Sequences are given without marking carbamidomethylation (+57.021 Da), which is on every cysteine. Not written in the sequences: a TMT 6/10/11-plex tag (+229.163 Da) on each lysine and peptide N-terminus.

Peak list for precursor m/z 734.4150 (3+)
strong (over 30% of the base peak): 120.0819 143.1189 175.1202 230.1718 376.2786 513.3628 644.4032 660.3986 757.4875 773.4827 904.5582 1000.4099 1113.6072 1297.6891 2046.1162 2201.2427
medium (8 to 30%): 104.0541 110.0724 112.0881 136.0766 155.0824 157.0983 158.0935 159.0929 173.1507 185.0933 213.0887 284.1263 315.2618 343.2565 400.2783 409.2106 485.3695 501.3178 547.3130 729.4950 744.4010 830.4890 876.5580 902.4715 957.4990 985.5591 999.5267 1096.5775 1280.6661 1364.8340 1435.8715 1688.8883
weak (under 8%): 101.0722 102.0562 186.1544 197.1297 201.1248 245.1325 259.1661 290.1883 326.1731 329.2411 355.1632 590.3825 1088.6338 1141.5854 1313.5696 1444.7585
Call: LGLMLFPSPGEALESVRR (0.99)
Modifications: only the fixed ones
Precursor mass error: -0.4 ppm
Organism: Cupriavidus necator
Peak identities: 102.06 = immonium E | 104.05 = immonium M | 112.09 = immonium R-NH3 | 120.08 = immonium F | 155.08 = internal PG | 157.10 = internal PS-CO | 158.09 = y1-NH3 | 175.12 = y1 | 185.09 = internal PS | 230.17 = whole tag | 245.13 = internal LM | 259.17 = y4²⁺ | 284.13 = internal PGE | 315.26 = a1 | 343.26 = b1 | 355.16 = internal PGEA | 400.28 = b2 | 485.37 = a3 | 513.36 = b3 | 644.40 = b4 | 729.50 = a5 | 757.49 = b5 | 830.49 = y7 | 876.56 = a6 | 904.56 = b6 | 999.53 = y9-NH3 | 1088.63 = b8 | 1096.58 = y10-NH3 | 1113.61 = y10 | 1280.67 = y12-NH3 | 1297.69 = y12 | 1444.76 = y13 | 1688.89 = y15 | 2201.24 = p

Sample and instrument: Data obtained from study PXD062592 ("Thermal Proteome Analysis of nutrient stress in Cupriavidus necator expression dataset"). Taxon: Cupriavidus necator H16. Sample details: strain: H16; material: cells. Proteolysis was carried out with trypsin. Mass spectrometer used: Q Exactive. Charge deconvolution was applied to those fragments whose charge was readable.